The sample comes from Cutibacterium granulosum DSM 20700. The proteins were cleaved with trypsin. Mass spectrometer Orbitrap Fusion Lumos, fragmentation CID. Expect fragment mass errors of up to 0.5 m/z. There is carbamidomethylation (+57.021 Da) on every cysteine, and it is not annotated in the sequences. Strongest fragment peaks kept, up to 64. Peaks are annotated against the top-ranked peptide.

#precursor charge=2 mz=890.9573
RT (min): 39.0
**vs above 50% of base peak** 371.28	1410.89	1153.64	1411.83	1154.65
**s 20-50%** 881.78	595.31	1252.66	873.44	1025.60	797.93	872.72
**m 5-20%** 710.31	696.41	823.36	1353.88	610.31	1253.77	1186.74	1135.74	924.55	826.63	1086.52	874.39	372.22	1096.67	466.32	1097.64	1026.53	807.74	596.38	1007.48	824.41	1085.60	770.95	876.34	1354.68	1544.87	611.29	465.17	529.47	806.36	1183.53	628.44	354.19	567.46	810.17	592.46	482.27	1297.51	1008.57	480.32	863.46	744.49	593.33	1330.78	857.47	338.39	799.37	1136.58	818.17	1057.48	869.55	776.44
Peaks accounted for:
466.32,y3
595.31,y4
710.31,y5
823.36,y6
924.55,y7
1025.60,y8
1096.67,y9
1153.64,y10
1252.66,y11
1353.88,y12
797.93,y14 2+
529.47,b5
628.44,b6
857.47,b9
1186.74,b12
806.36,y6-NH3
1007.48,y8-H2O
610.31,b6-H2O
1297.51,b13-H2O
881.78,p-H2O 2+
596.38,y4 13C
824.41,y6 13C
1026.53,y8 13C
1154.65,y10 13C
1253.77,y11 13C
Interpretation: GELQTVGATTLDEYRK
P(correct): 99%
Modified residues: none
Error: -0.1 ppm
Matched intensity: 46%
Bond coverage: 11 of 15
Order taken from the database: G1-E2, L3-Q4, Y14-K16